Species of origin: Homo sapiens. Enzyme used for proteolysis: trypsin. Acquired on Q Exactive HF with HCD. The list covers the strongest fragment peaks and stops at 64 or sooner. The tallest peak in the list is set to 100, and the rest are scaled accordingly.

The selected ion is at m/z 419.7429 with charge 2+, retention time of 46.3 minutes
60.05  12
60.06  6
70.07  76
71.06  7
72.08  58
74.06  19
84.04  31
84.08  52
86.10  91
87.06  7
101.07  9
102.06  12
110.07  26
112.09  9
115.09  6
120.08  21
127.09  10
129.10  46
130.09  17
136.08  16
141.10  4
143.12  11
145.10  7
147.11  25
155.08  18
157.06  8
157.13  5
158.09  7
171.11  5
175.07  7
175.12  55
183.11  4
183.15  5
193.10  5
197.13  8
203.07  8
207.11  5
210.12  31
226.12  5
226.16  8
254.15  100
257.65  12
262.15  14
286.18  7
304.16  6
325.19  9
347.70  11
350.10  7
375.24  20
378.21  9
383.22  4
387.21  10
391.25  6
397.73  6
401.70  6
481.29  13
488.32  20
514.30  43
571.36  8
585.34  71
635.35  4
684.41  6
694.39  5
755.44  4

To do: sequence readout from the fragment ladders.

In neutral form, the 2+ precursor at m/z 419.7429 has a mass of 837.471 Da.

Beginning at water plus a proton (19.018), read the y ions from the C-terminus:
y1 175.12: +156.10 = R
y2 304.16: +129.04 = E
y4 514.30: +210.14 = a mass that would fit L/I + P
y5 585.34: +71.04 = A
y6 684.41: +99.07 = V
y7 755.44: +71.03 = A
From the final y ion to the whole peptide (MH+): 83.04 = T(-18.01)

b ladder from the N-terminus, baseline proton = 1.007:
b2 155.08: +154.07 = a mass that would fit G + P
b3 254.15: +99.07 = V
b4 325.19: +71.04 = A

Reading, N- to C-terminus: T[-18.0106]AVA[210.14]ER (unresolved stretches are given as masses).

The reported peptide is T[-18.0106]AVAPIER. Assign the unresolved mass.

- PI: calculated 210.137, observed 210.14
The whole peptide comes to 837.471 Da, against 837.471 measured.

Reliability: 0.90
Identified fragments:
y1 175.12
y2 304.16
y4 514.30
y4^2 257.65
y5 585.34
y6 684.41
y7 755.44
b2 155.08
b3 254.15
b4 325.19
y1-NH3 158.09
a2 127.09
a3 226.16
internal AV-CO 143.12
internal AV 171.11
immonium P 70.07
immonium V 72.08
immonium E-H2O 84.04
immonium L/I 86.10
immonium E 102.06
immonium R-NH3 112.09